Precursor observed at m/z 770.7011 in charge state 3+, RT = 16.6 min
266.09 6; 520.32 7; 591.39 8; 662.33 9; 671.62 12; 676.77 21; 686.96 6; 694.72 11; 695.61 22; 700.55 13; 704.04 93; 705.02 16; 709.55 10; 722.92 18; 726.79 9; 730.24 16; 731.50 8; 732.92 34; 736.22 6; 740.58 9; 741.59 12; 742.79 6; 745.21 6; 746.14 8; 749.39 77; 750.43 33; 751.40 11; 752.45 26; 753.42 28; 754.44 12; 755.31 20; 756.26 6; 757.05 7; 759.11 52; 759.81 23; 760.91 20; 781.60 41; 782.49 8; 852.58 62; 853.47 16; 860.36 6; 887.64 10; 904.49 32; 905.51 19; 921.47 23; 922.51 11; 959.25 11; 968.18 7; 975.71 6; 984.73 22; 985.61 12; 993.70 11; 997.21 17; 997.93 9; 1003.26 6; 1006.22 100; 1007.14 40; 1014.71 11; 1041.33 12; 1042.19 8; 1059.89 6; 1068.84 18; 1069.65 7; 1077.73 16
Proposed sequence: NPAPARPAEGGAGSRGDSAAGSSGGR
Assignment confidence: strong, 90%
Modifications: none
Calculated monoisotopic mass: 2309.0857 Da
Error: -1.8 ppm
Explained intensity: 45%
Order taken from the database: P4-R6, P7-E9, G10-S14, G16-D17, G21-S22, S23-G25
Marked peaks: {"520.32": "y6", "591.39": "y7 +A", "662.33": "y8 +A", "749.39": "y9 +S", "921.47": "y11 +GD", "1077.73": "y12 +R", "704.04": "y17 2+", "852.58": "y20 2+ +PAE", "1014.71": "y23 2+ +PAR", "700.55": "y24 3+ +A", "732.92": "y25 3+ +P", "904.49": "b9", "695.61": "b15 2+", "781.60": "b17 2+ +GD", "860.36": "b19 2+ +SA", "968.18": "b22 2+ +AGS", "1068.84": "b25 2+ +SGG", "731.50": "y9-H2O", "266.09": "b3-NH3", "750.43": "y9 isotope", "905.51": "b9 isotope", "922.51": "y11 isotope"}

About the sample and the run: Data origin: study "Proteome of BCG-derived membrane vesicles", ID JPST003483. Material from Mycobacterium tuberculosis variant bovis BCG was analysed. Sample conditions: strain: BCG; material: membrane vesicles; extract: SDS-PAGE in-gel tryptic digest. The protease here was trypsin. The peptides were measured on LTQ Orbitrap Velos Pro. Fragment m/z values are accurate only to about 0.5.